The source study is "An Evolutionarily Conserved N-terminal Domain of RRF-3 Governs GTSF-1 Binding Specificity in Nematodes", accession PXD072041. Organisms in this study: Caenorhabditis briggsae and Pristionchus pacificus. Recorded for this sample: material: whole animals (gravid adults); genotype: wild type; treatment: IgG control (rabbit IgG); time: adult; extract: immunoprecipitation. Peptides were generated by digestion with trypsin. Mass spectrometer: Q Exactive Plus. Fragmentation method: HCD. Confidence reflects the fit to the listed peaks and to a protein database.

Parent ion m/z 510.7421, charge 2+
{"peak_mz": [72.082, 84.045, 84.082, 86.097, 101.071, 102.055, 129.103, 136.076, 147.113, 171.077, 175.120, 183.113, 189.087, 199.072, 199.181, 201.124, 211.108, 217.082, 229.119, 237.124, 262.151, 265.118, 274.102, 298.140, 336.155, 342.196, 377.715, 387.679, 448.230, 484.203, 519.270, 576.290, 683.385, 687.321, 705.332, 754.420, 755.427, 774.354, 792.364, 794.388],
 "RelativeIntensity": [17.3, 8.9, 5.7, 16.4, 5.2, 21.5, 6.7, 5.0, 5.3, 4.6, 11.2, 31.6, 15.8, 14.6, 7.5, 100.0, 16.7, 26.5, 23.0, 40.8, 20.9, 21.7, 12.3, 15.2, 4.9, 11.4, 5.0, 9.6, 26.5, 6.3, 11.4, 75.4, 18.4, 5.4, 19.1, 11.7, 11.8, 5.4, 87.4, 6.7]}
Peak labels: 72.082 = imm(V); 84.045 = imm(E-H2O); 102.055 = a1; 175.120 = y1; 189.087 = internal SE-CO; 199.072 = internal SE-H2O; 201.124 = a2; 211.108 = b2-H2O; 217.082 = internal SE; 229.119 = b2; 262.151 = y2; 274.102 = internal SEG; 298.140 = b3-H2O; 387.679 = y7-H2O++; 448.230 = y3; 484.203 = b5-H2O; 519.270 = y4; 576.290 = y5; 687.321 = y6-H2O; 705.332 = y6; 774.354 = y7-H2O; 792.364 = y7
Candidate peptides: {"EVSEGAWSR": "99%"}
Chemical formula: C43H65N13O16; Monoisotopic mass: 1019.4672 Da; Precursor mass error: +2.4 ppm; Matched intensity: 71%; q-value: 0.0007; Residues the ladder does not order: E1-V2